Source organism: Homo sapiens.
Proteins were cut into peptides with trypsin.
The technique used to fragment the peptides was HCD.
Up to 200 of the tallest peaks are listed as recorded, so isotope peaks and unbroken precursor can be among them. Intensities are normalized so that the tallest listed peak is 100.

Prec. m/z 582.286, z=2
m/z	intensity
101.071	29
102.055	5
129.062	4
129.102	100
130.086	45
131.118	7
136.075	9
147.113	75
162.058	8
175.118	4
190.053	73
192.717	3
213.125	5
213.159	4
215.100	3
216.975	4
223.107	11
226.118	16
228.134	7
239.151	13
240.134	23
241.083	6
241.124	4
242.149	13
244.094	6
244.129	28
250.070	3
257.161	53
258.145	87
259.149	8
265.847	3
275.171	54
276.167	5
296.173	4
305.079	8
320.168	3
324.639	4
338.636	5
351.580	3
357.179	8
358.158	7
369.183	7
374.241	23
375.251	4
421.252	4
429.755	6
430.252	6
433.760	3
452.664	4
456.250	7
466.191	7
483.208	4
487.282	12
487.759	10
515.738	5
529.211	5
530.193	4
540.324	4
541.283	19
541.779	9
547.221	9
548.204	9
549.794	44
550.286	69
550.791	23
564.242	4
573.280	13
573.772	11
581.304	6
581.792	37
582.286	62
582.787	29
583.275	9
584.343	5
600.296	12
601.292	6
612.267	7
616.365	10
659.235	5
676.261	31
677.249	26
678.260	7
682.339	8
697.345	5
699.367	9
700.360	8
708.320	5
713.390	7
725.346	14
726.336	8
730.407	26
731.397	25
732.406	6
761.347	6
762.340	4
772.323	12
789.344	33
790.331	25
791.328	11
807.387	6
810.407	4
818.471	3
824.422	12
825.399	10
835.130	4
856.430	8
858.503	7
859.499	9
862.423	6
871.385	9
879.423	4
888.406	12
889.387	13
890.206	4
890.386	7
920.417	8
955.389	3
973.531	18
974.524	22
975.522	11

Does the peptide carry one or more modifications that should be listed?
Yes, it has carbamylation on the N-terminus and oxidation on M1.

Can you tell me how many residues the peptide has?
9 amino acid residues.

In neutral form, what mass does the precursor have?
Taking the proton mass 1.00728 off the m/z and then multiplying by 2 gives 1162.557 Da.

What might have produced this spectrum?
* [+43.0058]-M[+15.9949]DKNELVQK (confidence 0.90)

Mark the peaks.
101.071 immonium Q
102.055 immonium E
129.102 y1-H2O
130.086 y1-NH3
147.113 y1
257.161 y2-H2O
258.145 y2-NH3
259.149 y2-NH3 13C
275.171 y2
357.179 int. NEL
374.241 y3
429.755 y7^2
550.286 p-CH4SO^2
550.791 p-CH4SO^2 13C
573.280 p-H2O^2
573.772 p-NH3^2
582.286 p^2
582.787 p^2 13C
616.365 y5
677.249 b5
726.336 b6-CH4SO
730.407 y6
762.340 a6
772.323 b6-H2O
790.331 b6
791.328 b6 13C
858.503 y7
973.531 y8

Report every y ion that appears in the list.
y1, y2, y3, y5, y6, y7 and y8.

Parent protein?
14-3-3 protein zeta/delta (YWHAZ, P63104), residues 1 to 9.